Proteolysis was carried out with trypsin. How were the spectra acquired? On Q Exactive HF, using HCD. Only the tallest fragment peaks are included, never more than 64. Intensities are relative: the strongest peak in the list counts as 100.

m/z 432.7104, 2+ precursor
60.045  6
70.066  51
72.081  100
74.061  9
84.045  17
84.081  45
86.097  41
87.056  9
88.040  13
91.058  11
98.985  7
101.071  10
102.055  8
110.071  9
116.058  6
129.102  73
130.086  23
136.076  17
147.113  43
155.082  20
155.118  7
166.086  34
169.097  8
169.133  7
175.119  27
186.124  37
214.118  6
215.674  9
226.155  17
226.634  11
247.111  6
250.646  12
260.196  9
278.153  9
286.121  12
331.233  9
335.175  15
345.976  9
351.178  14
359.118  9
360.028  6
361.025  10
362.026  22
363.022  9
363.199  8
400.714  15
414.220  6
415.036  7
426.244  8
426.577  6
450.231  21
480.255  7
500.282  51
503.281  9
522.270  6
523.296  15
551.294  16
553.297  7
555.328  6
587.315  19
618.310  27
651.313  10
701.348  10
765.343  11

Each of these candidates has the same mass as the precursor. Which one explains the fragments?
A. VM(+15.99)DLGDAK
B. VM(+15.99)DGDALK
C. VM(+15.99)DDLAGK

The answer is VM(+15.99)DGDALK, option B. How many b and y ions does each candidate match? 5 for A, 7 for B and 5 for C.

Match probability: 0.99
Peak annotations:
72.081  immonium V
84.081  immonium K-NH3
86.097  immonium L/I
88.040  immonium D
129.102  y1-H2O
130.086  y1-NH3
147.113  y1
247.111  b2
260.196  y2
331.233  y3
359.118  internal-DGDA
503.281  y5
618.310  y6
701.348  y7-CH4SO
765.343  y7